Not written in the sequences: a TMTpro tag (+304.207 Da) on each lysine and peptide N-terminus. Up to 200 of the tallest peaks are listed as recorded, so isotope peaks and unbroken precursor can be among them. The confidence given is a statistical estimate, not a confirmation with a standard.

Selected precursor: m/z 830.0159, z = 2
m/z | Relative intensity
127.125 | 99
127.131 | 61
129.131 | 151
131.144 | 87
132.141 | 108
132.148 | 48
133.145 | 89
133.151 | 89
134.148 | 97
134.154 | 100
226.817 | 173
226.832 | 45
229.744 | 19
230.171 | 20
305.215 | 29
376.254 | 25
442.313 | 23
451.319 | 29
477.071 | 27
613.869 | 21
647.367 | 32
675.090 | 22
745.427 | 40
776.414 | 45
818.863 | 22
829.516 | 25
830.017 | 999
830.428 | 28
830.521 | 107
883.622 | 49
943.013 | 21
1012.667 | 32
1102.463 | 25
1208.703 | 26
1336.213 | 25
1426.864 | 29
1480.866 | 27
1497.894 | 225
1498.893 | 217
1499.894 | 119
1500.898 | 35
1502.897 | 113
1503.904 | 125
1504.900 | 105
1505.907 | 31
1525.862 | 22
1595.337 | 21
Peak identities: y1 (451.319), y2 (883.622), y3 (1012.667), b1 (376.254), b4 (647.367), b5 (776.414), b6 (1208.703), precursor^2 (830.017), whole tag (305.215), reporter ion (127.125), reporter ion (127.131), reporter ion (129.131), reporter ion (131.144), reporter ion (132.141), reporter ion (132.148), reporter ion (133.145), reporter ion (133.151), reporter ion (134.148), reporter ion (134.154), precursor^2 M+1 (830.521)
Assignment: AEAAEKK 95%
Modified residues: only the fixed ones | Formula: C55[13C]21H130N12[15N]6O21 | Error: -0.7 ppm | Matched intensity: 59% | Cleavages seen: 4 of 6 | Taxon: Bdellovibrio bacteriovorus

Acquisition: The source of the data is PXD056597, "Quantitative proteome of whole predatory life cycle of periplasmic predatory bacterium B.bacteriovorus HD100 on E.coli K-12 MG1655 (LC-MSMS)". In terms of species, the sample is from Bdellovibrio bacteriovorus HD100. Sample conditions: strain: HD100 and K-12 MG1655; material: cell pellet; genotype: wild type; medium: Ca/HEPES buffer. The protease used was trypsin. Which instrument? Orbitrap Fusion Lumos.